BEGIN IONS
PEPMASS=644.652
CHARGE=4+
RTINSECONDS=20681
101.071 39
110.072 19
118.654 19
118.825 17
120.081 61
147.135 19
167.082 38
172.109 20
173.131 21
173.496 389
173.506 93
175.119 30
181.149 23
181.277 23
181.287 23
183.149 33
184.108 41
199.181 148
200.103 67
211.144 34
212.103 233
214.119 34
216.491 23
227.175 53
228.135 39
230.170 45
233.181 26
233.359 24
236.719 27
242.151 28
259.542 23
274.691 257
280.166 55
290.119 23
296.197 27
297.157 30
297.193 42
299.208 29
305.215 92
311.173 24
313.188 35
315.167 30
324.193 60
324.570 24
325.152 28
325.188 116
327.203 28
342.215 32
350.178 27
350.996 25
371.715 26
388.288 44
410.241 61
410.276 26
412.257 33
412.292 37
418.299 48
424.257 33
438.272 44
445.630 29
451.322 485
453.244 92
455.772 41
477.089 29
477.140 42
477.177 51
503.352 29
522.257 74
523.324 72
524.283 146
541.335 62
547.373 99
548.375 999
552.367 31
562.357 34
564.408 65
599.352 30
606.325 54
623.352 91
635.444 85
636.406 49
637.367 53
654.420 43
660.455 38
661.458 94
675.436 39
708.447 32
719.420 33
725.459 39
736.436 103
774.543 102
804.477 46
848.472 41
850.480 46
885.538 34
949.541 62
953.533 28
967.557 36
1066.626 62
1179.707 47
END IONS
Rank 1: LLGGVTIAQGGVLPNIQAVLLPK(tmtpro)
Confidence: 99%
Calculated mass: 2574.5797 Da
Backbone bonds with an ion: 11 of 22
Precursor neutral mass: 2574.579 Da
Peak assignments: [(548.38, "y2"), (451.32, "y1"), (274.69, "y2++"), (199.18, "a2"), (524.28, "internal-PNIQA"), (325.19, "internal-LPN"), (774.54, "y4"), (661.46, "y3"), (453.24, "internal-PNIQ"), (305.22, "cleaved tag"), (623.35, "internal-PNIQAV"), (523.32, "b6-H2O"), (541.34, "b6"), (949.54, "b11-H2O"), (1066.63, "b12"), (227.18, "b2"), (636.41, "b7-H2O"), (1179.71, "b13"), (438.27, "internal-LPNI"), (654.42, "b7"), (101.07, "imm. Q"), (228.14, "internal-LGG"), (725.46, "b8"), (967.56, "b11"), (313.19, "internal-IAQ"), (214.12, "internal-GGV"), (424.26, "internal-VLPN"), (412.26, "internal-IQAV"), (315.17, "internal-GGVT"), (327.20, "internal-LGGV")]

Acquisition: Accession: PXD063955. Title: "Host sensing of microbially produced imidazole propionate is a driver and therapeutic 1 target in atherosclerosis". Organism: Mus musculus. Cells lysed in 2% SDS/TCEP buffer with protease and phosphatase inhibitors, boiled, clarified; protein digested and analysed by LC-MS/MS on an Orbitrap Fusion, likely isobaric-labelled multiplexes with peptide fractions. Digestion of the proteins employed trypsin. The peptide ions were fragmented by HCD; the mass spectrometer was Orbitrap Fusion.